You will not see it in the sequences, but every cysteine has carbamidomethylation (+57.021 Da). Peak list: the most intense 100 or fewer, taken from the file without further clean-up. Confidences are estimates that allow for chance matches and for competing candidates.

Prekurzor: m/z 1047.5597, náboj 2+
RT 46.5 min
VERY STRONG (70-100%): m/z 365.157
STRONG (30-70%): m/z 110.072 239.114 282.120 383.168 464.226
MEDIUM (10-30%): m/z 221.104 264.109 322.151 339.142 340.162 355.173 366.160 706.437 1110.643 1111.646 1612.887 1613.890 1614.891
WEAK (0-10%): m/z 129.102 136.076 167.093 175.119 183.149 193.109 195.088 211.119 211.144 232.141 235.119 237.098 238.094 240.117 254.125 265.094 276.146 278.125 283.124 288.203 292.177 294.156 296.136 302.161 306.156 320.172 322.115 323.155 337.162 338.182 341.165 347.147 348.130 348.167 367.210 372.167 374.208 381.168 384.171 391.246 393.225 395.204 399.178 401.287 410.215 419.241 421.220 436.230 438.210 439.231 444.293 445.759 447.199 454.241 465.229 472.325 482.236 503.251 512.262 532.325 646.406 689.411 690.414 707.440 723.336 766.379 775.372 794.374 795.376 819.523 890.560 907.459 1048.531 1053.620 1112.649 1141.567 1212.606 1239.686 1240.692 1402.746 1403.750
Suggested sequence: (carb)-THTVPIYEGYALPHAILR (firm, 99%)
Order not shown by the fragments: T1-H2, P5-I6, P13-H14
Annotated peaks:
ion	m/z
b3-18	365.157
b3	383.168
b2	282.120
b4-18	464.226
int HT	239.114
Imm-H	110.072
y14 M+1	1613.890
y14	1612.887
y6	706.437
b2-18	264.109
y10	1110.643
b3-18 M+1	366.160
y14 M+2	1614.891
a3	355.173
y10 M+1	1111.646
int HT-18	221.104
y6-17	689.411
int ALPH	419.241
b3 M+1	384.171
int PH	235.119
b4-18 M+1	465.229
y1	175.119
y6 M+1	707.440
int PI-28	183.149
int HT-28	211.119
b4	482.236
y11	1239.686
y8	890.560
y12	1402.746
int PI	211.144
y7	819.523
int PHAIL	532.325
int PHA	306.156
b2 M+1	283.124
y4	472.325
y12 M+1	1403.750
int HTV-18	320.172
a4	454.241
y6-17 M+1	690.414
y2	288.203
y11 M+1	1240.692
int PIYE	503.251
int PIY	374.208
int HT M+1	240.117
int PIYEGY	723.336
y10 M+2	1112.649
a2	254.125
int HTV	338.182
y9	1053.620
Imm-Y	136.076
y3	401.287

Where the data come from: organism=Homo sapiens. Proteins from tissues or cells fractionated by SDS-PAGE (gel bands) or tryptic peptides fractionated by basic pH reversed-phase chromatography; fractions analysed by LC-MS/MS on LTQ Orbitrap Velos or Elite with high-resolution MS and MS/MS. Experimental condition: clinical group: histologically normal; time: adult; material: monocytes; extract: basic reversed-phase peptide fractionation; method: basic reversed-phase fractionation, LTQ Orbitrap Velos; fraction: 01. Peptides were fragmented with HCD.